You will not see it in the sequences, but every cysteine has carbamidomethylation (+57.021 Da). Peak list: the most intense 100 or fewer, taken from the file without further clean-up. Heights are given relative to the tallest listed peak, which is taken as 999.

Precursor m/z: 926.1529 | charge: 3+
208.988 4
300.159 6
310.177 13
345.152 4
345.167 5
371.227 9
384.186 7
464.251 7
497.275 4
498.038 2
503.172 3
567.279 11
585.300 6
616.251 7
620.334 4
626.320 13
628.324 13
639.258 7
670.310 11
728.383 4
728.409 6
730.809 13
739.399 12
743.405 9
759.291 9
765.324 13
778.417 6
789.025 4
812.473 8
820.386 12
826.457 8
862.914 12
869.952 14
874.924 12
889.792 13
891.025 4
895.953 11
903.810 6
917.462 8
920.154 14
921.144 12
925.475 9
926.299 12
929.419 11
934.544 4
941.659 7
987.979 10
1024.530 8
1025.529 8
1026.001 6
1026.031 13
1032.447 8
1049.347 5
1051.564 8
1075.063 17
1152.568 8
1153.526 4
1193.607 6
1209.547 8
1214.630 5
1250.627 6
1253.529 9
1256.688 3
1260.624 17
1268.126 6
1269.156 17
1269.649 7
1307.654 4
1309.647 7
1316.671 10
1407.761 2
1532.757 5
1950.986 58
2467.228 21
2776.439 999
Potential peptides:
  LKEQEVVTDTINVGGIEINREEYK - unlikely
  LKEQEVVTDTLNVGGIEINREEYK - unlikely
The I/L forms fit the peaks equally well.
Observed mass: 2775.437 Da
Labelled peaks for the leading candidate:
- 310.177: y2
- 1193.607: y9
- 1250.627: y10
- 1307.654: y11
- 1950.986: y17
- 1025.529: y18++
- 1075.063: y19++
- 1268.126: y22++
- 371.227: b3
- 628.324: b5
- 1256.688: b11
- 820.386: y6-H2O
- 1024.530: b9-H2O
- 620.334: b11-NH3++
- 920.154: p-H2O+++
- 2776.439: p
- 1026.031: y18++ M+1

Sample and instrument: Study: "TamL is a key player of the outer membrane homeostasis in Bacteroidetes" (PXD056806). Organism of origin: Flavobacterium johnsoniae. Recorded for this sample: medium: CYE medium. Proteins were digested with trypsin. These spectra were measured on timsTOF Pro.